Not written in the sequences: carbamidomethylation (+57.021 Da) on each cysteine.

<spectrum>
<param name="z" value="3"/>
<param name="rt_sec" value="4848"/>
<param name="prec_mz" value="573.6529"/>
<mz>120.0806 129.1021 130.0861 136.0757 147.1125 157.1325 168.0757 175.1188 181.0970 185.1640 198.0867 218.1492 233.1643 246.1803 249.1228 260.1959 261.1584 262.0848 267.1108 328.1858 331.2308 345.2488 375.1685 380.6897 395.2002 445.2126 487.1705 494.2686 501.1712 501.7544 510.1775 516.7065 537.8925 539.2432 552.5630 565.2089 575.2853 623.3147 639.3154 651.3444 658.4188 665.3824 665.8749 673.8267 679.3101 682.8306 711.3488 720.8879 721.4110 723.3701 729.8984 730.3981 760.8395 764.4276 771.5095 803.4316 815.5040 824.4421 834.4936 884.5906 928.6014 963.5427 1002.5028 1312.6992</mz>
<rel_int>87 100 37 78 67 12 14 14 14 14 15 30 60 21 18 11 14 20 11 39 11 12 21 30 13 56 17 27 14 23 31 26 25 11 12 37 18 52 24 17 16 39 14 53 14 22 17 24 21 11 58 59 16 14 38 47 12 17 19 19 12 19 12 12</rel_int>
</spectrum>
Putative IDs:
#1 IFEGTNEINRLTIAK 99%
Modified residues: none
Precursor error: +0.3 ppm
Matched intensity: 38%
Order not shown by the fragments: G4-E7, N9-T12
Fragment annotation: y1-H2O (129.1021); imm F (120.0806); y1 (147.1125); a2 (233.1643); y13(2+) isotope (730.3981); y13(2+) (729.8984); y14(2+) (803.4316); y12(2+) (665.3824); y1-NH3 (130.0861); y2 (218.1492); y13-H2O(2+) (720.8879); b2 (261.1584); y7 (815.5040); y8 (928.6014); y12-NH3 (1312.6992); y3 (331.2308)

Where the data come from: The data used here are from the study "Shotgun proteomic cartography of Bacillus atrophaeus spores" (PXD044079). Taxonomy: Bacillus atrophaeus ATCC 9372. Recorded for this sample: strain: ATCC 9372; material: spores; extract: SDS-PAGE single band, trypsin digest. Digestion enzyme: trypsin. The instrument used was Q Exactive HF.